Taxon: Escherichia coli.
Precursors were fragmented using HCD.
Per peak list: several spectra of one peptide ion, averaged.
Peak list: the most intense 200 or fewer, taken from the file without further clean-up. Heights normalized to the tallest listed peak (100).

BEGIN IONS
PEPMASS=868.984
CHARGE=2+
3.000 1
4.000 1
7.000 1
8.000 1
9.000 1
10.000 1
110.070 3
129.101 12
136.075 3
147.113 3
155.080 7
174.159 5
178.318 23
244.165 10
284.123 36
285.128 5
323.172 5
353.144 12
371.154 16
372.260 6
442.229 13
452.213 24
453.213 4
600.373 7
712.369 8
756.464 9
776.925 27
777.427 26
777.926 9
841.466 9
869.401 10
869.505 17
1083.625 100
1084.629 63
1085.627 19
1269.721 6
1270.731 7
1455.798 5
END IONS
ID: LAPGESVPMVGVVEKPK, 99%
Chemical formula: C78H133N19O23S; Intensity explained: 73%; Bond coverage: 9 of 16; From protein: UTP--glucose-1-phosphate uridylyltransferase (galU, P0AEP3); Protein's organism: Escherichia coli
Fragment ions:
147.113 y1+ +K
244.165 y2+ +P
372.260 y3+ +K
600.373 y5+ +VE
756.464 y7+ +GV
1083.625 y10+ +PMV
1269.721 y12+ +SV
1455.798 y14+ +GE
776.925 y15++ +P
129.101 y1-H2O+
155.080 int(PG)
284.123 int(PGE)
371.154 int(PGES)
285.128 int(PGE) iso1
777.427 y15++ iso1
777.926 y15++ iso2
1084.629 y10+ iso1
1085.627 y10+ iso2
1270.731 y12+ iso1